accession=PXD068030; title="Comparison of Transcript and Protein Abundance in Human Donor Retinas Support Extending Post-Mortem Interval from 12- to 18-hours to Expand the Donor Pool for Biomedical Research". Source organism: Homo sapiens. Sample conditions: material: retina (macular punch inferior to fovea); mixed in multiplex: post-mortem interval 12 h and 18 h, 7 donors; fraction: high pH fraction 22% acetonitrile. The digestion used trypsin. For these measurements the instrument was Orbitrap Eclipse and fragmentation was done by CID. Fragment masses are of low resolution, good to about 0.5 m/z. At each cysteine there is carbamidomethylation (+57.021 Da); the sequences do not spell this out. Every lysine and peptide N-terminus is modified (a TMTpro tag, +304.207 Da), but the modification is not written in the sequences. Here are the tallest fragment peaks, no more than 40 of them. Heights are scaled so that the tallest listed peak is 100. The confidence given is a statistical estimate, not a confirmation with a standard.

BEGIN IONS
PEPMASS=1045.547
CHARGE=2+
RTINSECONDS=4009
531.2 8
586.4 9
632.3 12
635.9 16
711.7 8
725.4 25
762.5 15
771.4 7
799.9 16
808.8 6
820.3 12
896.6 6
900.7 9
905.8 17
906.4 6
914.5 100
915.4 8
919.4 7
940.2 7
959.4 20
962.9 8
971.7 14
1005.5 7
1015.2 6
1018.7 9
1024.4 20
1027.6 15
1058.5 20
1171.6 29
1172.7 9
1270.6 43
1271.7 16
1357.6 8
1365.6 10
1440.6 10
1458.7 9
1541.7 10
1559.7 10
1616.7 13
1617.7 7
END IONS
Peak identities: 914.5 [b14++], 1270.6 [b8], 1171.6 [b7], 725.4 [b3], 1058.5 [b6], 959.4 [b5], 1271.7 [b8 isotope], 635.9 [b8++], 1616.7 [b12], 820.3 [y8], 632.3 [y6], 1541.7 [b11-H2O], 1559.7 [b11], 1365.6 [y13], 1440.6 [b10-H2O], 1172.7 [b7 isotope], 1458.7 [b10], 962.9 [b15++], 1357.6 [b9], 531.2 [y5], 919.4 [y9], 1617.7 [b12 isotope], 771.4 [b11-H2O++], 808.8 [b12++]
Peptide matches:
  EYQPHVIVSTTGPNPF	secure
Modified residues: only the fixed ones
Monoisotopic mass: 2089.0805 Da
Explained intensity: 71%
Cleavages seen: 11 of 15
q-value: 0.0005
Source protein: Alpha-adducin (ADD1, P35611)
Protein positions: 549-564
Termini: one end was not made by the enzyme